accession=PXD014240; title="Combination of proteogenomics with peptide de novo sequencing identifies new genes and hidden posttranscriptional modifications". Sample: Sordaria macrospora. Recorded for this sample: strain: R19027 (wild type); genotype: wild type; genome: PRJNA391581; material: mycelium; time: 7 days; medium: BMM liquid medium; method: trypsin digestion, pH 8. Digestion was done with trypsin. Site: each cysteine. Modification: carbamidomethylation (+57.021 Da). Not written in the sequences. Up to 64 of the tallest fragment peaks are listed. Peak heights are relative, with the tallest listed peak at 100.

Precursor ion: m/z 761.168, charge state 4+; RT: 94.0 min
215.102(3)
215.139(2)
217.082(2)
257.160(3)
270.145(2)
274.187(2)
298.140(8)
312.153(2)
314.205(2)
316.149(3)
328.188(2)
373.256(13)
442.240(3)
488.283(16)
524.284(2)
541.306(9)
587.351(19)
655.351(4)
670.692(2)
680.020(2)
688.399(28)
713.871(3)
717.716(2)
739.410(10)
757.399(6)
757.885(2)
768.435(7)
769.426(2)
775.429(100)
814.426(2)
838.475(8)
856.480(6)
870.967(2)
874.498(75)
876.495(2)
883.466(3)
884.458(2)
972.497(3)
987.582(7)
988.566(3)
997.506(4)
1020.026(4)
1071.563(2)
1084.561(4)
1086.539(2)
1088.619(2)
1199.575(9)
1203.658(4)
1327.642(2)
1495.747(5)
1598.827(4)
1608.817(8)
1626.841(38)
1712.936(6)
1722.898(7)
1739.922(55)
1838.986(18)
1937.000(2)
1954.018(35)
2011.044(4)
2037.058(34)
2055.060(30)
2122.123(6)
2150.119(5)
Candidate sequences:
1) GKANAVNIDNSDKVSLIVDTLVSTVDVVR (prob. 0.99)
Mods: none; Calculated monoisotopic mass: 3040.6404 Da; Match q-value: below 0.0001; Species: Sordaria macrospora; Measured neutral mass: 3040.643 Da; Stretches of unproven order: G1-A3, N4-A5, S11-D12, S15-L16, V28-R29
Marked peaks: y2 = 274.187; y3 = 373.256; y4 = 488.283; y5 = 587.351; y6 = 688.399; y7 = 775.429; y8 = 874.498; y9 = 987.582; y10 = 1088.619; y11 = 1203.658; b3 = 257.160; b5 = 442.240; b6 = 541.306; b7 = 655.351; b8 = 768.435; b9 = 883.466; b10 = 997.506; b12 = 1199.575; b13 = 1327.642; b14++ = 713.871; b16 = 1626.841; b17 = 1739.922; b18 = 1838.986; b19 = 1954.018; b20 = 2055.060; y8-H2O = 856.480; b6-NH3 = 524.284; b15-H2O = 1495.747; b16-H2O = 1608.817; b17-NH3 = 1722.898; b19-NH3 = 1937.000; b20-H2O = 2037.058; b21-H2O = 2150.119; int VD = 215.102; int TL = 215.139; int DT = 217.082; int VDT-H2O = 298.140; int SLI = 314.205; int VDT = 316.149; int IVD = 328.188